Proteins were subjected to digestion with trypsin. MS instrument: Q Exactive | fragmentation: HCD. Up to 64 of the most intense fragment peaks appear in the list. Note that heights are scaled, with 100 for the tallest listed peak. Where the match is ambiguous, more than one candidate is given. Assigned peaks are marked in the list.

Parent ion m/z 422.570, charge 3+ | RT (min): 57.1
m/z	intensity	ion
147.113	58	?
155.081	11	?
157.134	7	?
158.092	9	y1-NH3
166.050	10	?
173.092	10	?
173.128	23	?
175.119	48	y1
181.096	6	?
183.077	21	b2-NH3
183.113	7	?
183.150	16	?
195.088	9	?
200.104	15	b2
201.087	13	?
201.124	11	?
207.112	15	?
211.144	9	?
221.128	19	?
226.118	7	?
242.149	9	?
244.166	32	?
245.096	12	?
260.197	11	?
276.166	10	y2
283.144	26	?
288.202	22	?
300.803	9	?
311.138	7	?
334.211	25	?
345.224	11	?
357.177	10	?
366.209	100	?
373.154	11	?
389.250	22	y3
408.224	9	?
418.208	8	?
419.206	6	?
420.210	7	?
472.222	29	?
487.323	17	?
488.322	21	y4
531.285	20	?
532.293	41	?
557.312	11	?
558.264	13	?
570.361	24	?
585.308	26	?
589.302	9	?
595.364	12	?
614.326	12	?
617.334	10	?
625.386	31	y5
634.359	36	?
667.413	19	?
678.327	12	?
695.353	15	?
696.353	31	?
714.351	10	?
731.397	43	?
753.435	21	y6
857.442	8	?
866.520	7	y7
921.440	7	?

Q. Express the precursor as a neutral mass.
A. A neutral mass of 1264.688 Da follows from (m/z − 1.00728) × 3.

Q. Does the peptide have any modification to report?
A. No modification to report.

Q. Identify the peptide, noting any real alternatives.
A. AQAEIQHVLTR (confidence 0.99)

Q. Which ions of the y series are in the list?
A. y1, y2, y3, y4, y5, y6 and y7.